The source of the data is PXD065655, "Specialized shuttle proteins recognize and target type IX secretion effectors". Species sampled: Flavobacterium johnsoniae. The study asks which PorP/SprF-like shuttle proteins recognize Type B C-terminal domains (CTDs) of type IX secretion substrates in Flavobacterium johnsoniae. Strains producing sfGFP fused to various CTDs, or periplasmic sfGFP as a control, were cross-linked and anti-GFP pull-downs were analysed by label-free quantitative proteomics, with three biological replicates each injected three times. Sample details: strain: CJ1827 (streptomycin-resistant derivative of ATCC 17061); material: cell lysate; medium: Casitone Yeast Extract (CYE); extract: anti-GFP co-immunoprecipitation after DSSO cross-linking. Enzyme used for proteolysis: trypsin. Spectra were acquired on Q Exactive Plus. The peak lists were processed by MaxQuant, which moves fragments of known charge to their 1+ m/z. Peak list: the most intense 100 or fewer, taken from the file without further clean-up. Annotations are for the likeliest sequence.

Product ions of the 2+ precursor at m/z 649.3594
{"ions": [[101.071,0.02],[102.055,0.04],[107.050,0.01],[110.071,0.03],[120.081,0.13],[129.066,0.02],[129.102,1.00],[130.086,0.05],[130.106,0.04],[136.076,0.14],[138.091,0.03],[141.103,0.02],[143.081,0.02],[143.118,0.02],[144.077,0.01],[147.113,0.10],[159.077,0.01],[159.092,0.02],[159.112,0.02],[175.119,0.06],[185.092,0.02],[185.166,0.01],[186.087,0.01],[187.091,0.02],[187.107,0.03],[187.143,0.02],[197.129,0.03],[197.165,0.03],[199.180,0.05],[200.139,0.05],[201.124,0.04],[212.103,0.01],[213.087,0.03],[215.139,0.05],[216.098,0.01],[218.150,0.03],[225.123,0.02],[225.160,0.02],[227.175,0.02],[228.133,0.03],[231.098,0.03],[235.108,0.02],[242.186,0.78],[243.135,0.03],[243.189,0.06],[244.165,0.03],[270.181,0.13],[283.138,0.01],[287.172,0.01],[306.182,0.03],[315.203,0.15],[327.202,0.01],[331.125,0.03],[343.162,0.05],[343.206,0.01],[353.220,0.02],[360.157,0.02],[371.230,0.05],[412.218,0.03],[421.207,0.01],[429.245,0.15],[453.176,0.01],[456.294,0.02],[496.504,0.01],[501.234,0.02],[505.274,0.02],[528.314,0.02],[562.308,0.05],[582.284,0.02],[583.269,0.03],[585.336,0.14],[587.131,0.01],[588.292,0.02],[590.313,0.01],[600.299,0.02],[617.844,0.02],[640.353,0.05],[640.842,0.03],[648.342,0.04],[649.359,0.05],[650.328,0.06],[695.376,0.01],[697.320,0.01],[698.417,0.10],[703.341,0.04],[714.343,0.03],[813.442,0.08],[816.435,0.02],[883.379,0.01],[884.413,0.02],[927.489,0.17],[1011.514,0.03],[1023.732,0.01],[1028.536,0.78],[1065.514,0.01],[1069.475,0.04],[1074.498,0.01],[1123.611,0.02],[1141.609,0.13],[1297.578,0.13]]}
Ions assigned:
129.102,a1
130.086,y1-17
130.106,a1 isotope
147.113,y1
187.143,LT-28 internal
197.129,LT-18 internal
200.139,y2-18
201.124,y2-17
212.103,NP internal
215.139,LT internal
216.098,TN internal
218.150,y2
242.186,a2
243.189,a2 isotope
270.181,b2
283.138,NPA internal
315.203,y3
331.125,TND internal
343.162,NDL internal
353.220,b3-18
371.230,b3
412.218,y4-17
429.245,y4
528.314,y5
562.308,y11-18^2
582.284,b5-18
583.269,b5-17
585.336,y6
600.299,b5
640.353,precursor-18^2
640.842,precursor-17^2
649.359,precursor^2
695.376,b6-18
698.417,y7
813.442,y8
927.489,y9
1011.514,y10-17
1028.536,y10
1123.611,y11-18
Peptide call: (+57.02)-VLTNDLGVNPAK
How sure: 60%
Other contenders: something else, 40%
Observed mass: 1296.704 Da